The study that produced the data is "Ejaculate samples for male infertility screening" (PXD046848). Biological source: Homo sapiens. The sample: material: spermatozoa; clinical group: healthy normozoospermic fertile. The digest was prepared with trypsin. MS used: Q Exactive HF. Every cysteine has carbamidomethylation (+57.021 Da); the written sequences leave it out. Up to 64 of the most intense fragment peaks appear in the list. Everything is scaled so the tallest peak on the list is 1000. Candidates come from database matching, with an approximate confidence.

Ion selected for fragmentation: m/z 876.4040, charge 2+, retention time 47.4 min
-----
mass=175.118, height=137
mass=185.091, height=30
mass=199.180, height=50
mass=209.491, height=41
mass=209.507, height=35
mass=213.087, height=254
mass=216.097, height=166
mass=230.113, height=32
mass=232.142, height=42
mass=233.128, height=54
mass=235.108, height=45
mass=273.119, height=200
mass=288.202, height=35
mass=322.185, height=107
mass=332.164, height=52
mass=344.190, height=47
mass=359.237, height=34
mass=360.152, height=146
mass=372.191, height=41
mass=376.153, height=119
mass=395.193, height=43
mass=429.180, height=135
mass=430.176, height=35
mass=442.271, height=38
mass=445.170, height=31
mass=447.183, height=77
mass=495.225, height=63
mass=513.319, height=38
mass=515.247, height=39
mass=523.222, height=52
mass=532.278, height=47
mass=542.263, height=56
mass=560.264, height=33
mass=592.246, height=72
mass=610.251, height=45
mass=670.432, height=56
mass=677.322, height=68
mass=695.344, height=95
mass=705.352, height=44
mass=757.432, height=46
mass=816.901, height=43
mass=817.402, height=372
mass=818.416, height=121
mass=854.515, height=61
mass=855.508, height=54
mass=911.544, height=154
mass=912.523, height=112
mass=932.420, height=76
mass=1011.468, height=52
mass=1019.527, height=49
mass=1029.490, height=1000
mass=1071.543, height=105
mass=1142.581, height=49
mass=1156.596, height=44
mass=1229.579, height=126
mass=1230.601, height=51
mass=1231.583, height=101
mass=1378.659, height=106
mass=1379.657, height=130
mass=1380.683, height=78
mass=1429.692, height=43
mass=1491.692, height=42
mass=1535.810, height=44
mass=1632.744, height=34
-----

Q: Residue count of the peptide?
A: Peptide length = 16 residues.

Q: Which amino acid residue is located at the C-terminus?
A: Arginine, R.

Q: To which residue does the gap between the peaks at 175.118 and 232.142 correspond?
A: Observed difference: 57.024. Matching residue: glycine (G). Residue mass: 57.021.

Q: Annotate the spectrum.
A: 175.118: y1 +R, 232.142: y2 +G, 513.319: y5 +PAL, 817.402: y8 +GSC, 932.420: y9 +D, 1029.490: y10 +P, 515.247: y10^2, 1142.581: y11 +I, 1229.579: y12 +S, 1491.692: y14 +DF, 376.153: b3 +YPD, 523.222: b4 +F, 610.251: b5 +S, 1011.468: y10-18, 592.246: b5-18, 233.128: a2, 495.225: a4

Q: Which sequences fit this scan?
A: YPDFSIPDGSCPALGR
Chance of being right: 0.99